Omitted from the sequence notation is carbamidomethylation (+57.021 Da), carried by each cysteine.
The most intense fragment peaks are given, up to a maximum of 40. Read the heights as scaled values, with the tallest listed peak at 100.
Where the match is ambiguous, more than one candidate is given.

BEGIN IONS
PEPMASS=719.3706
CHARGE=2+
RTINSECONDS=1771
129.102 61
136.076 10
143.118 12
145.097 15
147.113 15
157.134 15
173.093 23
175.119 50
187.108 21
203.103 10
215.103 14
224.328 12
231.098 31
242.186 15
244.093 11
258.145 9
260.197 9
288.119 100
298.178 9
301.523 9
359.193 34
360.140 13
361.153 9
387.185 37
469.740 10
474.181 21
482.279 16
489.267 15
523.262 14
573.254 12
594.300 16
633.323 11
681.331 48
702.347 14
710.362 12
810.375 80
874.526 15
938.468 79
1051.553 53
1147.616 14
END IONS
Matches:
  TADVLKESAGYAGR (prob. 0.99)
PTMs: none
Molecular formula: C61H100N18O22
Calculated mass: 1436.7260 Da
Mass error: +0.5 ppm
Intensity explained: 67%
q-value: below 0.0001
Neutral mass: 1436.727 Da
Identified fragments:
mz,ion
136.076,immonium Y
145.097,a2
173.093,b2
175.119,y1
187.108,DV-CO internal
215.103,DV internal
242.186,LK internal
258.145,KE internal
288.119,b3
359.193,a4
387.185,b4
469.740,y9²⁺
523.262,y5
594.300,y6
633.323,y12²⁺
681.331,y7
710.362,parent-H2O²⁺
810.375,y8
938.468,y9
1051.553,y10

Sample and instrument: The sample material stems from Streptomyces peucetius subsp. caesius. The digesting enzyme was trypsin. Spectra from Q Exactive HF, fragmentation method HCD.